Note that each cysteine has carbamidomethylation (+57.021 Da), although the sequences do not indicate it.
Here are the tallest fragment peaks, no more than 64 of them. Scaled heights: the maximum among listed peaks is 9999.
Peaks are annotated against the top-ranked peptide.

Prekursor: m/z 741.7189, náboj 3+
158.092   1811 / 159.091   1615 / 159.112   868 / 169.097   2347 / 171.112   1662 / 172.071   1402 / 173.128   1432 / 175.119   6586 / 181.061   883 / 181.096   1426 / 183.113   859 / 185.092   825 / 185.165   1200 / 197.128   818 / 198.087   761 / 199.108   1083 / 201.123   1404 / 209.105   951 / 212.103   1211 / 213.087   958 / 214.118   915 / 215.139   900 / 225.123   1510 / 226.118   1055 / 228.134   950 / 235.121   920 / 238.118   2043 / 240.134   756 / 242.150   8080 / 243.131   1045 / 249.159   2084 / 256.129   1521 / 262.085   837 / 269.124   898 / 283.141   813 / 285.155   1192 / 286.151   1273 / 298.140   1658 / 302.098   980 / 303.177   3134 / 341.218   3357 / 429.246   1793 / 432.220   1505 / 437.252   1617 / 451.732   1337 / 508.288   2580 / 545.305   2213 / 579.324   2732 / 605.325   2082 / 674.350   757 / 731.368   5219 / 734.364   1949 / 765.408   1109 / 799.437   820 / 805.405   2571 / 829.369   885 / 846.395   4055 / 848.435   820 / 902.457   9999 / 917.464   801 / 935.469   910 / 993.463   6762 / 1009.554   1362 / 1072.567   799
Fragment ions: 175.119 = y1 +R, 605.325 = y5, 734.364 = y6 +E, 805.405 = y7 +A, 902.457 = y8 +P, 451.732 = y8++, 1072.567 = y10 +GL, 437.252 = b4, 508.288 = b5 +A, 579.324 = b6 +A, 765.408 = b7 +W, 158.092 = y1-NH3, 286.151 = y2-H2O, 169.097 = b2-H2O, 848.435 = b8-H2O, 935.469 = b9-H2O, 159.112 = a2, 238.118 = internal PTG-H2O, 256.129 = internal PTG, 298.140 = internal PAE, 159.091 = imm W
Candidate: SVLHAAWTSPTGLPAETSIER
P(correct): 99%
Next best: none
PTMs: none | Molecular formula: C98H155N27O32 | Mass error: +0.8 ppm | Backbone bonds with an ion: 10 of 20 | Precursor neutral mass: 2222.135 Da | Stretches of unproven order: S1-H4, T8-T11, G12-L13, T17-E20

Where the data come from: Digest: trypsin. The fragmentation method was HCD.